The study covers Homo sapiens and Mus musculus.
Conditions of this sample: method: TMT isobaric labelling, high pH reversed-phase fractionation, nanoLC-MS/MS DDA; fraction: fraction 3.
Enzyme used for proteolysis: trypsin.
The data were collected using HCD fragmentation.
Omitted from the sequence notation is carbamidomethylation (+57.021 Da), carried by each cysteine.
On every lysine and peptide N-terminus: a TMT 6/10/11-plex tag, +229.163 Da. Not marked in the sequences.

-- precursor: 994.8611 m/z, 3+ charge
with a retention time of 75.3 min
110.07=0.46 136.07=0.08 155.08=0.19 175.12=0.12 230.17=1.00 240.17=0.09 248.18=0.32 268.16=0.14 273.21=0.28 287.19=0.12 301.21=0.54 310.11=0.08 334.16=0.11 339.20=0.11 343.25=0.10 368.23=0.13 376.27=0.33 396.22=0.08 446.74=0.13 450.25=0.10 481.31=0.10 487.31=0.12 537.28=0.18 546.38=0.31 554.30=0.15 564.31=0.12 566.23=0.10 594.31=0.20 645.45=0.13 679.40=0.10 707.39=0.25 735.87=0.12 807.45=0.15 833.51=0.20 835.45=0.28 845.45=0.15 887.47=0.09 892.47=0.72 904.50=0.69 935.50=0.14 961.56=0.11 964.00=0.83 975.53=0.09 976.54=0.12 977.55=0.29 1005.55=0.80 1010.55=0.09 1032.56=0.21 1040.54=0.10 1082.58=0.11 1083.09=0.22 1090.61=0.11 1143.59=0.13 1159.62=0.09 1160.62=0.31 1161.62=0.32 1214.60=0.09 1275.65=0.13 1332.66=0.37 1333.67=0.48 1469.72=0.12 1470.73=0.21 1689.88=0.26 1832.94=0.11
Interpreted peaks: 110.07 (imm. H), 136.07 (imm. Y), 155.08 (int(PG)), 175.12 (y1), 230.17 (cleaved tag), 268.16 (int(GLP)), 287.19 (b1), 310.11 (int(HGD)), 339.20 (int(PGLA)), 396.22 (int(QGLP)), 450.25 (b2), 537.28 (b3), 554.30 (y6), 594.31 (b4), 679.40 (a5), 707.39 (b5), 807.45 (y9), 835.45 (b6), 887.47 (y10-NH3), 892.47 (b7), 904.50 (y10), 975.53 (y11), 977.55 (a8), 1005.55 (b8), 1032.56 (y12), 1143.59 (y13-NH3), 1159.62 (b10), 1160.62 (y13), 1161.62 (y13 13C), 1275.65 (y14), 1332.66 (y15), 1333.67 (y15 13C), 1469.72 (y16), 1470.73 (y16 13C)
Shortlist:
1. GYSGLQGLPGLAGLHGDQGAPGPVGPAGPR (secure, 99%)
PTMs: only the fixed ones
Matched intensity: 61%
Bonds covered: 19 of 29
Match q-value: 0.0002
Source protein: Collagen alpha-2(I) chain (Col1a2, Q01149)
Position in protein: 1030-1059
Species: Mus musculus
Looks chimeric with: APGMNSLEQGMVGLK (2+), giving 376.27 (y1), 546.38 (y3), 645.45 (y4), 833.51 (y6), 961.56 (y7), 1090.61 (y8), 1214.60 (b10), 1689.88 (y14)